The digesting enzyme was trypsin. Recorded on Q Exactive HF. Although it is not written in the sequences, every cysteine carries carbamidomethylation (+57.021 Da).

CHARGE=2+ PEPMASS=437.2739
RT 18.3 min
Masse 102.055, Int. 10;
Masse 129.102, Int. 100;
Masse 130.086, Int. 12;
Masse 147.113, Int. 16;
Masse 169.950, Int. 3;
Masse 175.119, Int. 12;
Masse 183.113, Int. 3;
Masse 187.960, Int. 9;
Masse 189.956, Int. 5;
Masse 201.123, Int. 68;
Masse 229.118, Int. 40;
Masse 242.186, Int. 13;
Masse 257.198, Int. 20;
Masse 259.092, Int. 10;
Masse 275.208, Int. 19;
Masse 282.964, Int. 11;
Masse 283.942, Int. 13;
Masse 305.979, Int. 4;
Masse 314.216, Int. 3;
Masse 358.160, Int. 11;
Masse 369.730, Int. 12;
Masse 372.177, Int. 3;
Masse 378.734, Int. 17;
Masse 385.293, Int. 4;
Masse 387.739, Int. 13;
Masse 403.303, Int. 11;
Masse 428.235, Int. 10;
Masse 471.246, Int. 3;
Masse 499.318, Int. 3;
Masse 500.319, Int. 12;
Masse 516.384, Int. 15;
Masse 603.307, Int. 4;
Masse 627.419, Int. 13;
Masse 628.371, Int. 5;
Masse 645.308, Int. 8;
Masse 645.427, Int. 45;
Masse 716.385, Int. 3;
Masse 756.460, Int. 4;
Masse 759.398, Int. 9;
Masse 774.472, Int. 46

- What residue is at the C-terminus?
  It is lysine (K).

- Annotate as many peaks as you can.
  - y1, 147.113
- y2, 275.208
- y3, 403.303
- y4, 516.384
- y5, 645.427
- y6, 774.472
- y6(2+), 387.739
- b2, 229.118
- b3, 358.160
- b4, 471.246
- y1-H2O, 129.102
- y1-NH3, 130.086
- y2-H2O, 257.198
- y3-H2O, 385.293
- y5-H2O, 627.419
- y5-H2O(2+), 314.216
- y6-H2O, 756.460
- y6-H2O(2+), 378.734
- a2, 201.123
- LK internal, 242.186
- EE internal, 259.092
- EEL internal, 372.177
- Imm-E, 102.055

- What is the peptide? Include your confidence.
  VEELKKK
Match confidence: almost certain
Alternatives: -

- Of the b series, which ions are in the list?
  b2, b3 and b4.

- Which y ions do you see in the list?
  y1, y2, y3, y4, y5 and y6.

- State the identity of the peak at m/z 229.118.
  m/z 229.118 is labelled b2, which refers to the first 2 residues (VE), charge 1+.